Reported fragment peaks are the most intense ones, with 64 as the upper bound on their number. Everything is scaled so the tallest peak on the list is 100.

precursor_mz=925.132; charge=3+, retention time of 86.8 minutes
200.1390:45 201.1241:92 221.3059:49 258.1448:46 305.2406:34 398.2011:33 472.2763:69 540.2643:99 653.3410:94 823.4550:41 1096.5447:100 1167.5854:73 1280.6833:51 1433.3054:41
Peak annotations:
mz,ion
540.2643,y4
653.3410,y5 +I
823.4550,y7 +GI
1096.5447,y10 +GTD
1167.5854,y11 +A
1280.6833,y12 +L
201.1241,b2 +SL
472.2763,b5 +LGT
258.1448,y2-H2O
Candidate: SLLGTSGM(ox)ESSLNSILAGTDGIITYEK, 90%
Elemental formula: C118H197N29O45S; Monoisotopic mass: 2772.3739 Da; Explained intensity: 77%; Bond coverage: 8 of 26; Protein match: Penicillin-binding protein 2x (pbpX, P14677); Observed mass: 2772.374 Da; Order taken from the database: S1-L2, L3-T5, S6-I15, G18-D20, G21-I22, T24-K27

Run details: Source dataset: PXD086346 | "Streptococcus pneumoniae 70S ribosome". Organism: Streptococcus pneumoniae TIGR4. The sample was digested using trypsin. Run on Q Exactive HF.